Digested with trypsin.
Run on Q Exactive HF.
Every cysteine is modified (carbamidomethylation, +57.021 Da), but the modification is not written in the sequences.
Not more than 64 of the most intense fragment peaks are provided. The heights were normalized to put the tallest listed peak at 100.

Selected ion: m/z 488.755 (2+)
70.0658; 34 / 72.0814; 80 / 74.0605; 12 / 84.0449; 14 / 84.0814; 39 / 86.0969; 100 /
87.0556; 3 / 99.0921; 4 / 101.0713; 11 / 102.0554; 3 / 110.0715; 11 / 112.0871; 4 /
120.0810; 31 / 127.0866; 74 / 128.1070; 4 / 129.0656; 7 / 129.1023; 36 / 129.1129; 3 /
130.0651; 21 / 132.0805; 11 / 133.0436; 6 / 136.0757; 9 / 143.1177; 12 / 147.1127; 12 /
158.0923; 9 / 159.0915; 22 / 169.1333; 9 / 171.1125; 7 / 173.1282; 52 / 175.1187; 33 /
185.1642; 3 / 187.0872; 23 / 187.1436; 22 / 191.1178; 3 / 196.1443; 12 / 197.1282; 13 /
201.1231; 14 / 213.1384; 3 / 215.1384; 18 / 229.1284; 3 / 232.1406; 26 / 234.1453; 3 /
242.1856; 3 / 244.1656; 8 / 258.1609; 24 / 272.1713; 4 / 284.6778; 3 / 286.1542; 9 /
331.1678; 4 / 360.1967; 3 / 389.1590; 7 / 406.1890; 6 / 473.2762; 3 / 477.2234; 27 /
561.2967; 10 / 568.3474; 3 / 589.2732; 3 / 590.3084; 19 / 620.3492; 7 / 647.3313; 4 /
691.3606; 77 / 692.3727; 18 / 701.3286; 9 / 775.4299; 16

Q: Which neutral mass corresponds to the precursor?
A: 975.495 Da = 2 × (m/z − 1.00728).

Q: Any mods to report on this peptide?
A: No, nothing to report.

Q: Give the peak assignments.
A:
- 72.0814: imm V
- 74.0605: imm T
- 86.0969: imm L/I
- 112.0871: imm R-NH3
- 129.1129: imm R
- 133.0436: imm C(cam)
- 158.0923: y1-NH3
- 159.0915: imm W
- 175.1187: y1
- 229.1284: y2-NH3
- 258.1609: a2
- 286.1542: b2
- 389.1590: y3-NH3
- 406.1890: y3
- 477.2234: y4
- 590.3084: y5
- 691.3606: y6

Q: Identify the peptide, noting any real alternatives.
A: VWTIACAR - 99%